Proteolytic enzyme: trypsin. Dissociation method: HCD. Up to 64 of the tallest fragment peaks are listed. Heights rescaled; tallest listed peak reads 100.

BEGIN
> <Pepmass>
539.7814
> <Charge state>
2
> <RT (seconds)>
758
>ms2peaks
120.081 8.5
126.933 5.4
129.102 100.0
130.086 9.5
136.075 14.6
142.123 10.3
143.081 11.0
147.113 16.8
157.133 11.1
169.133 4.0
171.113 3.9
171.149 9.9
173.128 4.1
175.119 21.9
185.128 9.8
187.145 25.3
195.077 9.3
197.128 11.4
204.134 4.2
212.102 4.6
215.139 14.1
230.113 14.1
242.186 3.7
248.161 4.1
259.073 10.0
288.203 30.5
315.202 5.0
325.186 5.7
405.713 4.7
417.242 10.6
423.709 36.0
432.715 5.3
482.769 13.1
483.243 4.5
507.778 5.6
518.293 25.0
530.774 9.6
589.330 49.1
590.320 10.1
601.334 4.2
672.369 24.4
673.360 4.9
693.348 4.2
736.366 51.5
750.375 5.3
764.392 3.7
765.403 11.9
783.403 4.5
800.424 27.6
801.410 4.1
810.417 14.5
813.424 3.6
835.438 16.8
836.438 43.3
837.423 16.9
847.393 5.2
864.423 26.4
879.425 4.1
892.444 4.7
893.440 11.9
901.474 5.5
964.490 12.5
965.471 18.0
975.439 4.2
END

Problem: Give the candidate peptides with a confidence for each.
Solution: LTQM[Oxidation]ATELR
Confidence: 0.99

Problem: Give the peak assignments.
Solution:
- y1, 175.119
- a2, 187.145
- b2-H2O, 197.128
- b2, 215.139
- y2, 288.203
- a3, 315.202
- b3-H2O, 325.186
- y3, 417.242
- y7-H2O++, 423.709
- y7++, 432.715
- y8++, 483.243
- parent-CH4SO++, 507.778
- y4, 518.293
- parent-H2O++, 530.774
- y5, 589.330
- y6-CH4SO, 672.369
- y6, 736.366
- y7-CH4SO, 800.424
- y7-NH3, 847.393
- y7, 864.423
- y8-CH4SO, 901.474
- y8, 965.471

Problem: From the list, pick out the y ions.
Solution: y1, y2, y3, y4, y5, y6, y7 and y8.

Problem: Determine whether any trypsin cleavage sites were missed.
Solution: Missed cleavages: none.